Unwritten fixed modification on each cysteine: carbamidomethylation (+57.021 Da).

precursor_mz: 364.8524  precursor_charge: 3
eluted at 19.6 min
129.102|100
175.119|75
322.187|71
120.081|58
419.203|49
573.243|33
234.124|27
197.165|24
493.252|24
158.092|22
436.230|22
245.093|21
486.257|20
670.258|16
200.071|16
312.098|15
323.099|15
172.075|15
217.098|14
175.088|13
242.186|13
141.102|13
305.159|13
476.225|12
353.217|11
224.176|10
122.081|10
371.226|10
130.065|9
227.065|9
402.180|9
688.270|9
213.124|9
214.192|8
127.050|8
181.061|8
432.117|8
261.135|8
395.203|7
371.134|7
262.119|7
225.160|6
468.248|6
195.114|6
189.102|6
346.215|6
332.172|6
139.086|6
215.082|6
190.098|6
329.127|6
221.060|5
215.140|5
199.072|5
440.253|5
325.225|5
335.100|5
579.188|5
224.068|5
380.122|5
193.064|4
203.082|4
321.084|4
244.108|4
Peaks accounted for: y1 at 175.12; y2 at 322.19; imm(F) at 120.08; y3-NH3 at 419.20; internal NF-CO at 234.12; y4 at 493.25; y1-NH3 at 158.09; y3 at 436.23; b4 at 486.26; b2 at 242.19; y2-NH3 at 305.16; y4-NH3 at 476.23; b3-H2O at 353.22; b2-H2O at 224.18; b3 at 371.23; a2 at 214.19; internal NF at 262.12; b2-NH3 at 225.16; b4-H2O at 468.25
Proposed peptides:
1) KIEDNGNFR: 99%
Mass error: -0.5 ppm
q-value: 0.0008
Observed mass: 1091.535 Da
Cleavage: one end was not made by the enzyme
Order not shown by the fragments: K1-I2

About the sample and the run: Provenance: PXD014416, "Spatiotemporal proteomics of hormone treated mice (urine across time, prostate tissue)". Sample from Mus musculus. Digestion enzyme: trypsin. The mass spectrometer used was Q Exactive, with HCD as the fragmentation method.